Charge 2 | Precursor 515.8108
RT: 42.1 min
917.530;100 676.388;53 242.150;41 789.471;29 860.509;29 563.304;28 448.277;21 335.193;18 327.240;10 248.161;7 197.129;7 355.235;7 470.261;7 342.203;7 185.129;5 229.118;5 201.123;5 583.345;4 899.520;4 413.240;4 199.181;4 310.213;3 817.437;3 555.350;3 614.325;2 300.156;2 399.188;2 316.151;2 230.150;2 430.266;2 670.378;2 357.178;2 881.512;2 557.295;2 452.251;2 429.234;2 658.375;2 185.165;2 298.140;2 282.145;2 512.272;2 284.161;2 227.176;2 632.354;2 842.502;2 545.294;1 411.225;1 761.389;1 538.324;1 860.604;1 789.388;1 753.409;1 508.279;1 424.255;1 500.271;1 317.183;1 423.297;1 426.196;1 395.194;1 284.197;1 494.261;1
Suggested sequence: IGALLDLSTK - confident
PTMs: none; Calculated mass: 1029.6070 Da; Mass error: +0.0 ppm; Matched intensity: 87%; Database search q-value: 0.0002; Organism: Chlorobaculum tepidum; Precursor neutral mass: 1029.607 Da; Stretches of unproven order: T9-K10
Matched peaks:
917.530 → y9
676.388 → y6
242.150 → b3
789.471 → y7
860.509 → y8
563.304 → y5
448.277 → y4
335.193 → y3
327.240 → a4
248.161 → y2
355.235 → b4
342.203 → int(LLD)
185.129 → int(AL)
229.118 → int(LD)
201.123 → int(LS)
583.345 → b6
899.520 → y9-H2O
413.240 → int(ALLD)
199.181 → int(LL-CO)
555.350 → a6
316.151 → int(DLS)
230.150 → y2-H2O
430.266 → y4-H2O
429.234 → int(LDLS)
658.375 → y6-H2O
298.140 → int(DLS-H2O)
227.176 → int(LL)
842.502 → y8-H2O
545.294 → y5-H2O
317.183 → y3-H2O

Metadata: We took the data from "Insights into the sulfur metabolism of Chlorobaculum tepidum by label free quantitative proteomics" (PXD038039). The specimen is from Chlorobaculum tepidum TLS. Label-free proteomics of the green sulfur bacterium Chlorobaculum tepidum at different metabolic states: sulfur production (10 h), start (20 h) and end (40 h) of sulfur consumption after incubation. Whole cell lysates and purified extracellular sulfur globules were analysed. Conditions of this sample: material: extracellular sulfur globules; time: 40 hours post incubation. Protease for the digest: trypsin. Fragmentation by HCD.